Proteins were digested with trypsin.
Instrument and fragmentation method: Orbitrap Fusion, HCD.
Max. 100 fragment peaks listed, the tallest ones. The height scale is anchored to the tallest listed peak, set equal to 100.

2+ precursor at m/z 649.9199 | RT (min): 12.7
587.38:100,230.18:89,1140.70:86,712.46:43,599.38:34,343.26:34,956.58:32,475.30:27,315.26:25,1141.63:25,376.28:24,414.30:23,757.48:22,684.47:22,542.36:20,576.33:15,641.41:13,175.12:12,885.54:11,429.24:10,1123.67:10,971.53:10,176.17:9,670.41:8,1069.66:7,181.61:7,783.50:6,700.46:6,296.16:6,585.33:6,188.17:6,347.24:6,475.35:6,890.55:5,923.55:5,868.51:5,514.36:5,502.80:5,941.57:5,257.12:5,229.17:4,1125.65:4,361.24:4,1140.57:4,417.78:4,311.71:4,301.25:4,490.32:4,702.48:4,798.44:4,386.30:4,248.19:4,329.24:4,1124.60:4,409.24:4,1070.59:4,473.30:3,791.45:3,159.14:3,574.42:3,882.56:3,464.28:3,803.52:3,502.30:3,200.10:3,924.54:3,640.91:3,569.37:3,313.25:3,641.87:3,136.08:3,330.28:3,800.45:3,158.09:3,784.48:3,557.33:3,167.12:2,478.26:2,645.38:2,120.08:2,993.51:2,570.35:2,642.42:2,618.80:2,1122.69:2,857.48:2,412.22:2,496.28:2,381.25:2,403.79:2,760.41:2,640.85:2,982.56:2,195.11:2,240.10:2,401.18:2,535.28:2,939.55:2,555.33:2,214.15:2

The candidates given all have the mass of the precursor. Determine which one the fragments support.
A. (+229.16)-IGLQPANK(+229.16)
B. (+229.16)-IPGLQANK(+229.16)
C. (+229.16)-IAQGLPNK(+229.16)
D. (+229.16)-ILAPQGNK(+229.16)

C fits best. Match counts for b and y ions: 6 for A, 5 for B, 13 for C and 5 for D.

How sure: 99%
Marked peaks: y3 at 587.38 | b5 at 712.46 | b4 at 599.38 | b1 at 343.26 | y7 at 956.58 | a1 at 315.26 | y1 at 376.28 | b2 at 414.30 | y5 at 757.48 | a5 at 684.47 | b3 at 542.36 | prec-17^2 at 641.41 | y6 at 885.54 | y4 at 700.46 | b7 at 923.55 | y6-17 at 868.51 | a3 at 514.36 | y2 at 490.32 | a2 at 386.30 | y2-17 at 473.30 | prec-18^2 at 640.91 | y3-18 at 569.37 | y3-17 at 570.35 | y7-17 at 939.55